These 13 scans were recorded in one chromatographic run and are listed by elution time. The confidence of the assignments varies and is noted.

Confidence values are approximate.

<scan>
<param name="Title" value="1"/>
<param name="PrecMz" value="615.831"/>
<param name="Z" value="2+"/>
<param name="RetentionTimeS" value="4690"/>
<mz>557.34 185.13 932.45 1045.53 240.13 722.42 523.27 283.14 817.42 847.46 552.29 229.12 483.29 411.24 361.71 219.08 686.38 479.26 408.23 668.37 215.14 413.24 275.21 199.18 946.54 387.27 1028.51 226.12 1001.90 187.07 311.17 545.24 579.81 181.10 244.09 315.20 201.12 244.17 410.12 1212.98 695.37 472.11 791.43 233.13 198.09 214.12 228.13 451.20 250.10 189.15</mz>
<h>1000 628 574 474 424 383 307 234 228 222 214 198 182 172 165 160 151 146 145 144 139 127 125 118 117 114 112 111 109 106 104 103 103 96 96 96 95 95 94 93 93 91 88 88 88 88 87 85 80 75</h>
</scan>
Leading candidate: ALLDMEPGQKK isolated at M+1
Confidence in the match: secure, 99%
Explained peaks: 185.13 -> b2; 201.12 -> internal LD-CO; 229.12 -> internal LD; 275.21 -> y2; 283.14 -> internal PGQ; 411.24 -> internal PGQK; 413.24 -> b4; 523.27 -> y9 2+; 557.34 -> y5; 579.81 -> y10 2+; 668.37 -> y6-H2O; 686.38 -> y6; 817.42 -> y7; 932.45 -> y8; 1028.51 -> y9-NH3; 1045.53 -> y9

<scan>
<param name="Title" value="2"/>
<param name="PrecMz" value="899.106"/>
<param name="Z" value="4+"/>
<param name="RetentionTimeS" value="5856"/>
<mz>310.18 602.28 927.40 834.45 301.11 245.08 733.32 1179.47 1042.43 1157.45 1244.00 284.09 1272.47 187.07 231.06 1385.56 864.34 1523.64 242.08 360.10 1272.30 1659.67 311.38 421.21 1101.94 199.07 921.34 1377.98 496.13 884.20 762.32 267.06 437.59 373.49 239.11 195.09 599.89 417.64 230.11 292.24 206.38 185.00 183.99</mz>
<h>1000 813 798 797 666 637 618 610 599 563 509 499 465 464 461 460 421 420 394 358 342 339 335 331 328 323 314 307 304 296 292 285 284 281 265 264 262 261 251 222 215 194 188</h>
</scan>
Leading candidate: NGEDDEEGFIEDDTHETHHLDDDGHMYEYK isolated at M+1
Confidence in the match: probable, 85%
Explained peaks: 187.07 -> internal GE; 195.09 -> internal GH; 231.06 -> internal DD; 239.11 -> internal TH; 245.08 -> internal ED; 284.09 -> b3-NH3; 301.11 -> b3; 310.18 -> y2; 360.10 -> internal EDD; 421.21 -> y3-H2O; 602.28 -> y4; 733.32 -> y5; 927.40 -> y7; 1042.43 -> y8; 1157.45 -> y9; 1179.47 -> y19 2+; 1244.00 -> y20 2+; 1272.47 -> y10; 1385.56 -> y11; 1659.67 -> y13

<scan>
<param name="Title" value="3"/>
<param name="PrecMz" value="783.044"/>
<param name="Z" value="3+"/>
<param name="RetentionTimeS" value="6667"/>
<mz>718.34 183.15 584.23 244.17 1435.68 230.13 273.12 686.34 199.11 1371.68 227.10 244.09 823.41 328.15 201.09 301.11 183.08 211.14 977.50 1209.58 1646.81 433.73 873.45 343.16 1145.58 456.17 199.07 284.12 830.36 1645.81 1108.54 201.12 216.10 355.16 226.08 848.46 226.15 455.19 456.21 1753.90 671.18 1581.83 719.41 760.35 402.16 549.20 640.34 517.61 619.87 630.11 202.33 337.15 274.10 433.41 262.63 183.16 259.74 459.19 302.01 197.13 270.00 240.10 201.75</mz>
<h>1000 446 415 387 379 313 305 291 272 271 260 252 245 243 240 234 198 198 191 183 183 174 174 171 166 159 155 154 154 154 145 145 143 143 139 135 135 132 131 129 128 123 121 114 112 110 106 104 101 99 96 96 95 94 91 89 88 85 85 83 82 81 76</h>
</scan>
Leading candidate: EATGNEVPLPETMEEIM[+15.9949]SKPK isolated at M+1
Confidence in the match: probable, 90%
Explained peaks: 183.08 -> b2-H2O; 201.09 -> b2; 226.15 -> y2-H2O; 244.17 -> y2; 273.12 -> internal TGN; 284.12 -> b3-H2O; 301.11 -> internal GNE; 328.15 -> internal PET; 343.16 -> internal NEV; 402.16 -> internal TGNE; 455.19 -> b5-H2O; 456.17 -> b5-NH3; 459.19 -> internal PETM; 584.23 -> b6-H2O; 686.34 -> y12-CH4SO 2+; 718.34 -> y12 2+; 719.41 -> y6; 823.41 -> y14 2+; 848.46 -> y7; 977.50 -> y8; 1108.54 -> y9; 1209.58 -> y10; 1371.68 -> y12-CH4SO; 1435.68 -> y12; 1645.81 -> y14; 1646.81 -> y14 M+1

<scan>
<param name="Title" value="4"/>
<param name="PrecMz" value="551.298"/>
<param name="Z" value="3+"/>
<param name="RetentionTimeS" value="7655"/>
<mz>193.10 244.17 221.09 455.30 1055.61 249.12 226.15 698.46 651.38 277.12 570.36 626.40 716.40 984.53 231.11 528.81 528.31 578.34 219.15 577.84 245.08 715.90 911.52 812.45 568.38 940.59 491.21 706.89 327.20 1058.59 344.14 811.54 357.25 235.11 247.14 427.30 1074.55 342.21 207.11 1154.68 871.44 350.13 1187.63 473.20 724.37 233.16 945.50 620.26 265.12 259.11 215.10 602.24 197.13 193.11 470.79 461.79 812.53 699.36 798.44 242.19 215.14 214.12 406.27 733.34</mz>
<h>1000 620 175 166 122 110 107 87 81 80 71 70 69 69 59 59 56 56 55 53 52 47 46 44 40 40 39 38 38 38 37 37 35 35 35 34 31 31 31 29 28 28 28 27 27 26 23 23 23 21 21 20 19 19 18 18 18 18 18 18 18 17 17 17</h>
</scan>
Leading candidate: GYEFVDEIKGGVIPK isolated at M+1
Confidence in the match: secure, 99%
Explained peaks: 193.10 -> a2; 214.12 -> internal GGV; 215.10 -> internal VD; 219.15 -> internal FV-CO; 221.09 -> b2; 226.15 -> y2-H2O; 242.19 -> internal IK; 244.17 -> y2; 245.08 -> internal DE; 247.14 -> internal FV; 249.12 -> internal EF-CO; 259.11 -> internal EF-H2O; 277.12 -> internal EF; 327.20 -> internal GGVI; 342.21 -> internal KGGV; 344.14 -> internal VDE; 350.13 -> b3; 357.25 -> y3; 406.27 -> y8 2+; 461.79 -> y9-H2O 2+; 470.79 -> y9 2+; 491.21 -> internal EFVD; 528.31 -> y10 2+; 528.81 -> y10 2+ M+1; 570.36 -> y6; 577.84 -> y11 2+; 578.34 -> y11 2+ M+1; 651.38 -> y12 2+; 698.46 -> y7; 706.89 -> y13-H2O 2+; 715.90 -> y13 2+; 716.40 -> y13 2+ M+1; 811.54 -> y8; 940.59 -> y9; 1055.61 -> y10; 1154.68 -> y11

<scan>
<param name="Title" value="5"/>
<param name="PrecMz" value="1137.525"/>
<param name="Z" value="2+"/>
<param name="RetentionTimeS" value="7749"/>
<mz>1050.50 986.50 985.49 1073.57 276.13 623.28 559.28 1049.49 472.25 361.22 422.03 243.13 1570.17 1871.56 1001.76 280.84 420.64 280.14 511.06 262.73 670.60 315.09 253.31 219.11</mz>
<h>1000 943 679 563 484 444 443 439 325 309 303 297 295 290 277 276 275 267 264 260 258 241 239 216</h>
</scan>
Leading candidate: FAGLEGYEDQLPESLSGGM[+15.9949]QK isolated at M+2
Confidence in the match: uncertain, 60%
Explained peaks: 219.11 -> b2; 276.13 -> b3; 472.25 -> y5-CH4SO; 559.28 -> y6-CH4SO; 623.28 -> y6; 985.49 -> y10-CH4SO; 986.50 -> y10-CH4SO M+1; 1049.49 -> y10; 1050.50 -> y10 M+1

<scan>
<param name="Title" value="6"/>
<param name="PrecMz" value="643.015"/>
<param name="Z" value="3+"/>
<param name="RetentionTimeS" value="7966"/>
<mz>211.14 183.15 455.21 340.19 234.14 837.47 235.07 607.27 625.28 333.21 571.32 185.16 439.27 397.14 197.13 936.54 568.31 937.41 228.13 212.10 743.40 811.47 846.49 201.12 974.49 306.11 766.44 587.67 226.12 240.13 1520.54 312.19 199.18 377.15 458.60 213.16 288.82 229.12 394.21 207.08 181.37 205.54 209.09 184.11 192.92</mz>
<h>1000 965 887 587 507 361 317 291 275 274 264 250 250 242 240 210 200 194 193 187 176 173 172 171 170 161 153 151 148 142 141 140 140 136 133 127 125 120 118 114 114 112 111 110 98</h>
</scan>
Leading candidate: M[+15.9949]SAAEIKDKVYDIIVSK isolated at M+1
Confidence in the match: probable, 90%
Explained peaks: 207.08 -> a2; 234.14 -> y2; 235.07 -> b2; 306.11 -> b3; 333.21 -> y3; 377.15 -> b4; 766.44 -> y13-H2O 2+; 837.47 -> y7; 846.49 -> y15 2+; 936.54 -> y8

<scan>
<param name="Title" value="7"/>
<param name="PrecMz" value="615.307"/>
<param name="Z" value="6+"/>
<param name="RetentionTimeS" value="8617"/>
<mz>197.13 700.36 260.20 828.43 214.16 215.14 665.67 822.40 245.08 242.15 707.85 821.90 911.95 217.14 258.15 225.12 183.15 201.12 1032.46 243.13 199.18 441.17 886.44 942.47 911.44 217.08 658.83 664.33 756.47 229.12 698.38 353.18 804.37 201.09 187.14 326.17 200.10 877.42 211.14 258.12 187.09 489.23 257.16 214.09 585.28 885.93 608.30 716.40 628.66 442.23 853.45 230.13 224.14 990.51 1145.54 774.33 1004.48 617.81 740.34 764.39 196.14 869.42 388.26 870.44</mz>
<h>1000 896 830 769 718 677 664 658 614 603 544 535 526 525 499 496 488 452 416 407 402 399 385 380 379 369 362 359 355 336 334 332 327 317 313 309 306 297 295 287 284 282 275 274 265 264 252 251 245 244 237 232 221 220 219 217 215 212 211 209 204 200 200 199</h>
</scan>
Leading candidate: QIEYEEKEIAQAEIQLQDISHAEHHAQELQK isolated at M+1
Confidence in the match: probable, 85%
Explained peaks: 214.16 -> a2; 224.14 -> b2-H2O; 225.12 -> b2-NH3; 242.15 -> b2; 257.16 -> y2-H2O; 258.15 -> y2-NH3; 353.18 -> b3-H2O; 388.26 -> y3; 442.23 -> internal EIAQ; 608.30 -> b10-H2O 2+; 628.66 -> y16 3+; 664.33 -> y11 2+; 698.38 -> y6-H2O; 707.85 -> y12 2+; 716.40 -> y6; 764.39 -> y13 2+; 774.33 -> b6-H2O; 821.90 -> y14 2+; 822.40 -> y14 2+ M+1; 853.45 -> y7; 877.42 -> y15-NH3 2+; 885.93 -> y15 2+; 886.44 -> y15 2+ M+1; 942.47 -> y16 2+; 990.51 -> y8; 1032.46 -> b8-NH3; 1145.54 -> b9-NH3

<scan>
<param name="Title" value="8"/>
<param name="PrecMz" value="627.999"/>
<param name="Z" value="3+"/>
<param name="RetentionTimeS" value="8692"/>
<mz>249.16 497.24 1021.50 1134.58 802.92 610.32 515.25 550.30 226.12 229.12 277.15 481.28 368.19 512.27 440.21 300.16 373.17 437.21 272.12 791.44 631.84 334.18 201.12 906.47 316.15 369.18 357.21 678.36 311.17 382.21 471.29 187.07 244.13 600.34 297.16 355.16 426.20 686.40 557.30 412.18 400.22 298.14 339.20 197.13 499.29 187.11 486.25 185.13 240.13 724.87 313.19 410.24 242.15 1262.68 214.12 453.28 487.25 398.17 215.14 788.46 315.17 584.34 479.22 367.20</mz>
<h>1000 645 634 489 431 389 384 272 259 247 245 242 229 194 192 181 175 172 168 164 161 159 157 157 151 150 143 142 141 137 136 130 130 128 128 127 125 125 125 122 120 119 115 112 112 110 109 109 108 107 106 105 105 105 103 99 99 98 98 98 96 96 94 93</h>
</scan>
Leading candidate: YIGVGEKIDDLQLFDR isolated at M+1
Confidence in the match: secure, 99%
Explained peaks: 214.12 -> internal GVG; 249.16 -> a2; 277.15 -> b2; 297.16 -> internal GEK-H2O; 315.17 -> internal GEK; 334.18 -> b3; 357.21 -> internal KID; 437.21 -> y3; 486.25 -> internal EKID; 550.30 -> y4; 631.84 -> y10 2+; 678.36 -> y5; 724.87 -> y12 2+; 791.44 -> y6; 802.92 -> y14 2+; 906.47 -> y7; 1021.50 -> y8; 1134.58 -> y9; 1262.68 -> y10

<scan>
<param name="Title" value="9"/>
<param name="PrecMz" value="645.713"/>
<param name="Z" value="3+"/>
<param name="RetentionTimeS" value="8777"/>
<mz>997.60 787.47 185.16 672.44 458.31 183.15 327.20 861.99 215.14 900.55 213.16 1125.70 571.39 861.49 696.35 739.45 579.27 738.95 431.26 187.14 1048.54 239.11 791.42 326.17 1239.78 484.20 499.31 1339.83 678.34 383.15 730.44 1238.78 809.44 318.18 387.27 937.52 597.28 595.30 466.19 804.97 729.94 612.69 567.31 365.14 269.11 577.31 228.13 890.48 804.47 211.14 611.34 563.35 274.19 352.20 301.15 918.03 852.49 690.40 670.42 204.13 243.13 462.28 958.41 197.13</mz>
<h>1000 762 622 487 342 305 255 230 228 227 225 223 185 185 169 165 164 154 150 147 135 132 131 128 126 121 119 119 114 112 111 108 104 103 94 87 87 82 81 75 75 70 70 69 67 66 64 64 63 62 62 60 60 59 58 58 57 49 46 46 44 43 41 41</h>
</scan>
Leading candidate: VINMHTIKPIDTLAIVR isolated at M+1
Confidence in the match: secure, 99%
Explained peaks: 183.15 -> internal PI-CO; 185.16 -> a2; 187.14 -> internal TI-CO; 197.13 -> internal TI-H2O; 211.14 -> internal PI; 213.16 -> b2; 215.14 -> internal TI; 228.13 -> internal IN; 239.11 -> internal HT; 269.11 -> internal MH; 274.19 -> y2; 326.17 -> internal PID; 327.20 -> b3; 352.20 -> internal HTI; 383.15 -> internal NMH; 387.27 -> y3; 458.31 -> y4; 484.20 -> internal NMHT; 499.31 -> y9 2+; 563.35 -> y10 2+; 567.31 -> a5; 571.39 -> y5; 595.30 -> b5; 611.34 -> internal PIDTLA; 670.42 -> y12 2+; 672.44 -> y6; 678.34 -> b6-H2O; 696.35 -> b6; 729.94 -> y13-H2O 2+; 730.44 -> y13-H2O 2+ M+1; 738.95 -> y13 2+; 739.45 -> y13 2+ M+1; 787.47 -> y7; 791.42 -> b7-H2O; 804.47 -> y14 2+; 804.97 -> y14 2+ M+1; 809.44 -> b7; 852.49 -> y15-H2O 2+; 861.49 -> y15 2+; 861.99 -> y15 2+ M+1; 900.55 -> y8; 918.03 -> y16 2+; 937.52 -> b8; 997.60 -> y9; 1125.70 -> y10; 1238.78 -> y11; 1239.78 -> y11 M+1; 1339.83 -> y12

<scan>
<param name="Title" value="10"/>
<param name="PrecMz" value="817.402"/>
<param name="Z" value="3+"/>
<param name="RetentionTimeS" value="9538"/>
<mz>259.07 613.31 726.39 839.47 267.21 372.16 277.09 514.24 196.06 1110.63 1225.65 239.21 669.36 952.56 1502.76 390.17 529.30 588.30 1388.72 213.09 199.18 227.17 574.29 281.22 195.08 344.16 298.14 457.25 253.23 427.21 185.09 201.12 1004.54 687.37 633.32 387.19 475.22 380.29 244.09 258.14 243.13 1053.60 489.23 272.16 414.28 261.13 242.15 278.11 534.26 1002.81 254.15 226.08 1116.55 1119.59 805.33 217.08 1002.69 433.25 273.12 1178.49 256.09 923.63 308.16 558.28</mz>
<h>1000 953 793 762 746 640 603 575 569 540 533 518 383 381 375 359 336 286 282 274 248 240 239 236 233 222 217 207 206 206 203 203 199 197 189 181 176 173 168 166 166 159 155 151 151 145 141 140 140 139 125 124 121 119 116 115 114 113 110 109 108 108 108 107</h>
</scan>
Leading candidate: EM[+15.9949]LIDSLENYDGTLLIVSHDR isolated at M+1
Confidence in the match: secure, 99%
Explained peaks: 199.18 -> internal LI-CO; 201.12 -> internal SL; 213.09 -> b2-CH4SO; 226.08 -> internal EN-H2O; 227.17 -> internal LI; 243.13 -> internal LE; 244.09 -> internal EN; 254.15 -> internal GTL-H2O; 259.07 -> b2-H2O; 261.13 -> internal M[+15.9949]L; 272.16 -> internal GTL; 273.12 -> y2-NH3; 277.09 -> b2; 278.11 -> internal NY; 372.16 -> b3-H2O; 387.19 -> internal DGTL; 390.17 -> b3; 427.21 -> y3; 514.24 -> y4; 613.31 -> y5; 726.39 -> y6; 839.47 -> y7; 952.56 -> y8; 1053.60 -> y9; 1110.63 -> y10; 1225.65 -> y11; 1388.72 -> y12; 1502.76 -> y13

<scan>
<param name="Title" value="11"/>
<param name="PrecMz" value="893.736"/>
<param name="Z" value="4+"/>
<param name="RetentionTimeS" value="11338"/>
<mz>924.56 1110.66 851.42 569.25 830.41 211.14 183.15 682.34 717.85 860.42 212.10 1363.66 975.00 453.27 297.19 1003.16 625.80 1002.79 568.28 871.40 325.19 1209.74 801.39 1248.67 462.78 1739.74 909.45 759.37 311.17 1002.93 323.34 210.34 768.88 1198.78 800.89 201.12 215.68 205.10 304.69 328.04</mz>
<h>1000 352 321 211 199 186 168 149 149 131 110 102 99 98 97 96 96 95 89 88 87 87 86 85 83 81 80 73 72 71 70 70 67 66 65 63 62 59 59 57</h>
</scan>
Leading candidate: TMTTVHEAHEIIATTTPLIEATVSVPLLQLQGR isolated at M+1
Confidence in the match: probable, 90%
Explained peaks: 183.15 -> internal PL-CO; 201.12 -> internal TV; 205.10 -> a2; 211.14 -> internal PL; 453.27 -> internal PLIE; 462.78 -> y8 2+; 569.25 -> b10 2+; 625.80 -> b11 2+; 682.34 -> b12 2+; 717.85 -> b13 2+; 759.37 -> b14-H2O 2+; 860.42 -> b16-H2O 2+; 871.40 -> b8; 924.56 -> y8; 1110.66 -> y10; 1209.74 -> y11; 1363.66 -> b12

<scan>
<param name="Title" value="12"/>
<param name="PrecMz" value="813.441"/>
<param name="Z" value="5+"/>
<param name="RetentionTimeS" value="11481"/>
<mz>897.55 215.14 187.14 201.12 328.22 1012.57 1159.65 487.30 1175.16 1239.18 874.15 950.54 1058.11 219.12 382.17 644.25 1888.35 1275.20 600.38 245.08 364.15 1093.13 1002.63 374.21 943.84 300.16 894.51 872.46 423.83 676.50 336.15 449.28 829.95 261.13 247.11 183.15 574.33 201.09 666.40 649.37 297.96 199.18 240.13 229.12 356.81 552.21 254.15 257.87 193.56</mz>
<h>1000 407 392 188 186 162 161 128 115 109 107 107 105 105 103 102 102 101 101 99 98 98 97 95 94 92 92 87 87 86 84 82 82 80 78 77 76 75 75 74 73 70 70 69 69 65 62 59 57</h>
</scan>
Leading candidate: TLLIM[+15.9949]VPSNTEDIAAEYATLLKELEKFDPSLLSKPR isolated at M+1
Confidence in the match: probable, 85%
Explained peaks: 187.14 -> a2; 201.09 -> internal AE; 201.12 -> internal SL; 215.14 -> b2; 219.12 -> internal M[+15.9949]V-CO; 229.12 -> internal DI; 245.08 -> internal ED; 247.11 -> internal M[+15.9949]V; 261.13 -> internal IM[+15.9949]; 300.16 -> internal DIA; 328.22 -> b3; 336.15 -> internal YAT; 364.15 -> internal AEY; 374.21 -> internal LIM[+15.9949]; 449.28 -> y8 2+; 487.30 -> y4; 600.38 -> y5; 644.25 -> internal PSNTED; 829.95 -> y14 2+; 897.55 -> y8; 950.54 -> y16 2+; 1012.57 -> y9; 1093.13 -> y19 2+; 1159.65 -> y10; 1239.18 -> y21 2+

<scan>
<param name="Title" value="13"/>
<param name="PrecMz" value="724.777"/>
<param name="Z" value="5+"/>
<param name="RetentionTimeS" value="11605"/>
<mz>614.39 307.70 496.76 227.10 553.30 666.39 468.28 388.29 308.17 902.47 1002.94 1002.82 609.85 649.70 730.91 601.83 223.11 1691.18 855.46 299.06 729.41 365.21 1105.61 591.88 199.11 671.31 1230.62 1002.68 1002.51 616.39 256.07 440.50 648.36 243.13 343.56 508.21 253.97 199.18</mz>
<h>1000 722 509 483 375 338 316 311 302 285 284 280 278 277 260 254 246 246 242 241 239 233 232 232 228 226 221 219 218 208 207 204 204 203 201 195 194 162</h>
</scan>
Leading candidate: KQTPESLAHLLLEESYELVHAIDTGDDPELKK isolated at M+1
Confidence in the match: probable, 90%
Explained peaks: 199.11 -> internal TP; 227.10 -> internal PE; 243.13 -> internal LE; 307.70 -> y5 2+; 308.17 -> internal VHA; 365.21 -> y6 2+; 388.29 -> y3; 468.28 -> internal PELK; 496.76 -> b9 2+; 553.30 -> b10 2+; 609.85 -> b11 2+; 614.39 -> y5; 666.39 -> b12 2+; 729.41 -> y6; 730.91 -> b13 2+; 855.46 -> b8; 1002.51 -> y9; 1105.61 -> b10; 1230.62 -> y11

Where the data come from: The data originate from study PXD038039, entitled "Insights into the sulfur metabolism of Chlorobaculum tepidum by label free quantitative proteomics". The sample material stems from Chlorobaculum tepidum TLS. Recorded for this sample: material: whole cell lysate; time: 20 hours post incubation. The proteins underwent trypsin digestion. Precursors were fragmented using HCD.